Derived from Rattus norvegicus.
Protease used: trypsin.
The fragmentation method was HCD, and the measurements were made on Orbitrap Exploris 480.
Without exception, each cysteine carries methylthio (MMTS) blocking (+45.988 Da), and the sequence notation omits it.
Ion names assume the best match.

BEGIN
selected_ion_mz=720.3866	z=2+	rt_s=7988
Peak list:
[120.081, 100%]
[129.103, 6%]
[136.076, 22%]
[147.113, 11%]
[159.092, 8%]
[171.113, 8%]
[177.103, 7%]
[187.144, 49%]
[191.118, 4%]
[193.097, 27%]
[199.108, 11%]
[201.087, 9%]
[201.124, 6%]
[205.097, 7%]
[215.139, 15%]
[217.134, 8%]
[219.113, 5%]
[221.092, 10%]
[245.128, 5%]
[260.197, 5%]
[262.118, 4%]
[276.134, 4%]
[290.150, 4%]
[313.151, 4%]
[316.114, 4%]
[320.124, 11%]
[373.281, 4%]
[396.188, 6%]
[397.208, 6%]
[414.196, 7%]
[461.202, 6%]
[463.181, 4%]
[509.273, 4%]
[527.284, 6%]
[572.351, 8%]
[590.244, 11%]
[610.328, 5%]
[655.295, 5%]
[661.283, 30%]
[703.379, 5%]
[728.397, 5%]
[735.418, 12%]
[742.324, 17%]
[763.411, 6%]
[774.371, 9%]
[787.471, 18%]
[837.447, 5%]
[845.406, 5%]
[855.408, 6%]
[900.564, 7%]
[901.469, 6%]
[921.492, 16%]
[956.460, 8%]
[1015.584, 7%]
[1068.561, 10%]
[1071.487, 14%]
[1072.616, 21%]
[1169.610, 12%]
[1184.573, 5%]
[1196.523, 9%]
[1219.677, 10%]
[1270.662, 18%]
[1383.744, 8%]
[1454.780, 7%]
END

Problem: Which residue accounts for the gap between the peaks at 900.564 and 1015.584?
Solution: A gap of 115.020 fits aspartate (D), residue mass 115.027.

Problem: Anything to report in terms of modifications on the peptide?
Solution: Negative.

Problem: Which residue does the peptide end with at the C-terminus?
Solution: K (lysine).

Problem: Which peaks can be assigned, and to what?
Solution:
y1: 147.113
y2: 260.197
y3: 373.281
y6: 787.471
y7: 900.564
y8: 1015.584
y10: 1219.677
b2: 221.092
y1-H2O: 129.103
a2: 193.097
internal FGD: 320.124
Imm-F: 120.081
Imm-Y: 136.076
Imm-W: 159.092

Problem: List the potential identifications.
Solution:
- GYFGDIWDIILK 99%

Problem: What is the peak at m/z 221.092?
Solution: You are looking at b2 at m/z 221.092, which corresponds to the first 2 residues (GY), charge 1+.

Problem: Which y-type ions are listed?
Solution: y1, y2, y3, y6, y7, y8 and y10.